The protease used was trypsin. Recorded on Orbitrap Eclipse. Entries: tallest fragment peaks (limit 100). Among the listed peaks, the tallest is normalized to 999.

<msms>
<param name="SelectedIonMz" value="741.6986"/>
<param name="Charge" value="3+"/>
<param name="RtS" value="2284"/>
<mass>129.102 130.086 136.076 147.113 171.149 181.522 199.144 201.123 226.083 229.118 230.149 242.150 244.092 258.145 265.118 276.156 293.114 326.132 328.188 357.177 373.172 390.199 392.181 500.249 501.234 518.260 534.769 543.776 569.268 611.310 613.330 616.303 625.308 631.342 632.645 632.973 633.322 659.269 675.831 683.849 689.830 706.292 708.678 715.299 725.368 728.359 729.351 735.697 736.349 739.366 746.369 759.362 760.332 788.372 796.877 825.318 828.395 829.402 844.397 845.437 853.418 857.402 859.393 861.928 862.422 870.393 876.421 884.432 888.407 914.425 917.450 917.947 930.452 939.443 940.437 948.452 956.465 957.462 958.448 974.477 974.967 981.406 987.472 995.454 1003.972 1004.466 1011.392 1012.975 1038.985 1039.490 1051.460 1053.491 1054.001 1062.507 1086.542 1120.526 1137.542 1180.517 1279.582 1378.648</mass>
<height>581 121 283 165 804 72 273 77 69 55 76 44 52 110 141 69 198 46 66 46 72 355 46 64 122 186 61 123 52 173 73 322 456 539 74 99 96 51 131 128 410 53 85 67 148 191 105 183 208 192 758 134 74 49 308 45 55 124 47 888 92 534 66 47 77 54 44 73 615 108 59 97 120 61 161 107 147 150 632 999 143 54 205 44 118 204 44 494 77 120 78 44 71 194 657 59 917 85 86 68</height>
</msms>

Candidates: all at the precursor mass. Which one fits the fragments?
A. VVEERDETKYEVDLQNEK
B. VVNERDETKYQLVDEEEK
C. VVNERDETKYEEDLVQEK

Answer: A (VVEERDETKYEVDLQNEK).

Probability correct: 0.99
Fragment ions: y1-H2O = 129.102; y1-NH3 = 130.086; imm(Y) = 136.076; y1 = 147.113; a2 = 171.149; b2 = 199.144; int. VE-CO = 201.123; int. NE-H2O = 226.083; int. VE = 229.118; int. TK = 230.149; int. LQ = 242.150; int. NE = 244.092; y2-H2O = 258.145; int. YE-CO = 265.118; y2 = 276.156; int. YE = 293.114; b3 = 328.188; int. DLQ = 357.177; y3-NH3 = 373.172; y3 = 390.199; int. YEV = 392.181; y4-H2O = 500.249; y4-NH3 = 501.234; y4 = 518.260; b9-H2O(2+) = 534.769; b9(2+) = 543.776; b5 = 613.330; b10-H2O(2+) = 616.303; b10(2+) = 625.308; y5 = 631.342; y10(2+) = 633.322; y11(2+) = 683.849; b11(2+) = 689.830; y17(3+) = 708.678; b6 = 728.359; p-H2O(3+) = 735.697; b12(2+) = 739.366; y6 = 746.369; b13(2+) = 796.877; a7 = 829.402; y7 = 845.437; b14(2+) = 853.418; b7 = 857.402; b15(2+) = 917.450; b15(2+) 13C = 917.947; a8 = 930.452; y15-H2O(2+) = 939.443; b8-H2O = 940.437; y15(2+) = 948.452; y8-H2O = 956.465; y8-NH3 = 957.462; b8 = 958.448; y8 = 974.477; y16-H2O(2+) = 1003.972; y16-NH3(2+) = 1004.466; y16(2+) = 1012.975; b17(2+) = 1038.985; b17(2+) 13C = 1039.490; y17-NH3(2+) = 1054.001; y17(2+) = 1062.507; b9 = 1086.542; y9-NH3 = 1120.526; y9 = 1137.542; b11 = 1378.648